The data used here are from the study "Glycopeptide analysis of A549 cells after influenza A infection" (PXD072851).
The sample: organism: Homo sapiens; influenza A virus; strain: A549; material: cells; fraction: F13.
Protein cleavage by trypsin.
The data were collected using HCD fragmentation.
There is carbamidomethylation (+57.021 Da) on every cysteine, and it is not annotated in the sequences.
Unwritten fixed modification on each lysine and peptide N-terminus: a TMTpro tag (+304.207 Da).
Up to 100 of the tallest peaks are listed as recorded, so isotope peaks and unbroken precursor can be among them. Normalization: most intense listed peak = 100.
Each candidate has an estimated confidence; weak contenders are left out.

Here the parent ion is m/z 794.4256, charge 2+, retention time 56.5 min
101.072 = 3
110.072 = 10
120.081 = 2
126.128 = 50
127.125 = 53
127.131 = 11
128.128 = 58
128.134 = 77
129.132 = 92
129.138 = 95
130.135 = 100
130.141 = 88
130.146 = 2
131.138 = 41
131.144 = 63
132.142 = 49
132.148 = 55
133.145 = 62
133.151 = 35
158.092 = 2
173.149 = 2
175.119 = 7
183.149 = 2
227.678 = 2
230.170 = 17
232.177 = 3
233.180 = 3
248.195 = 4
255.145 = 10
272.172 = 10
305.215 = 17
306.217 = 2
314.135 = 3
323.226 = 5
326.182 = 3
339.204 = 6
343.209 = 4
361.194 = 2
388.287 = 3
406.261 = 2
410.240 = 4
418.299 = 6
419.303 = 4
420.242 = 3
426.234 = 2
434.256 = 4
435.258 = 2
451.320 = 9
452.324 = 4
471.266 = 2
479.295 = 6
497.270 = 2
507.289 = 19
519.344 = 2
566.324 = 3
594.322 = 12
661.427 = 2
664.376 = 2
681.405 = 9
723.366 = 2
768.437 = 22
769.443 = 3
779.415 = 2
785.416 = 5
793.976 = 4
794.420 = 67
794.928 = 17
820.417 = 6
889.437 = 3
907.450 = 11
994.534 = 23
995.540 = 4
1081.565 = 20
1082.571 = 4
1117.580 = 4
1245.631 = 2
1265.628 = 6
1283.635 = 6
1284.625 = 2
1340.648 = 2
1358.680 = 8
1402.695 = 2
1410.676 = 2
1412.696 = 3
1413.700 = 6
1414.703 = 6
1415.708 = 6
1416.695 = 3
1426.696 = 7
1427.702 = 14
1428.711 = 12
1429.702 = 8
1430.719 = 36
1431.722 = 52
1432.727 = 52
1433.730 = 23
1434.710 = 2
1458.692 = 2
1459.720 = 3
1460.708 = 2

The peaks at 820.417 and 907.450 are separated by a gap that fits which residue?
The interval measures 87.033 and matches serine (S), residue mass 87.032.

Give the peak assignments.
y1: 175.119
y2: 272.172
y3: 343.209
y4: 471.266
y6: 681.405
y7: 768.437
y9: 994.534
y10: 1081.565
b1: 507.289
b2: 594.322
b4: 820.417
b5: 907.450
b7: 1117.580
y1-NH3: 158.092
y2-NH3: 255.145
y3-NH3: 326.182
y6-NH3: 664.376
b5-H2O: 889.437
a1: 479.295
a2: 566.324
parent-H2O^2+: 785.416
internal SPE: 314.135
internal PLQ: 339.204
internal PLQA: 410.240
internal SPLQ: 426.234
Q immonium: 101.072
cleaved tag: 305.215
reporter ion: 126.128
reporter ion: 127.125
reporter ion: 127.131
reporter ion: 128.128
reporter ion: 128.134
reporter ion: 129.132
reporter ion: 129.138
reporter ion: 130.135
reporter ion: 130.141
reporter ion: 130.146
reporter ion: 131.138
reporter ion: 131.144
reporter ion: 132.142
reporter ion: 132.148
reporter ion: 133.145
reporter ion: 133.151
cleaved tag M+1: 306.217
y7 M+1: 769.443
y9 M+1: 995.540
y10 M+1: 1082.571

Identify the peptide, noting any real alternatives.
1. W[Oxidation]SPESPLQAPR (90%)

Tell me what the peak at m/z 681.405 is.
m/z 681.405 is labelled y6, which refers to the last 6 residues (PLQAPR), charge 1+.